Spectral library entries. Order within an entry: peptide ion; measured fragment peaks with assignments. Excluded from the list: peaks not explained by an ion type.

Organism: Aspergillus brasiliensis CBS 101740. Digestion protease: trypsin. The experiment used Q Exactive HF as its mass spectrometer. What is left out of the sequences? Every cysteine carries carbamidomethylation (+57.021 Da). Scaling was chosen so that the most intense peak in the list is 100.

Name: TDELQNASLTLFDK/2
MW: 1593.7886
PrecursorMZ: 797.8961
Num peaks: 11
120.081 100 F immonium
129.102 73 y(1)-H2O
147.112 29 y(1)
217.082 85 b(2)
346.125 82 b(3)
409.209 36 y(3)
623.338 41 y(5)
823.449 30 y(7)
894.488 42 y(8)
1008.540 50 y(9)
1119.553 36 y(10)-NH3
Conf.: 0.90

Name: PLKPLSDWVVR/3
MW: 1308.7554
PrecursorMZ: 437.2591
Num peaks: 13
159.091 95 W immonium
175.119 82 y(1)
183.148 100 a(2)
211.143 36 b(2)
257.160 25 y(2)-NH3
271.658 38 y(4)-NH3^2
274.186 75 y(2)
373.254 97 y(3)
413.200 27 internal PLSD
559.333 96 y(4)
674.364 41 y(5)
761.388 70 y(6)
971.534 67 y(8)
Conf.: 0.99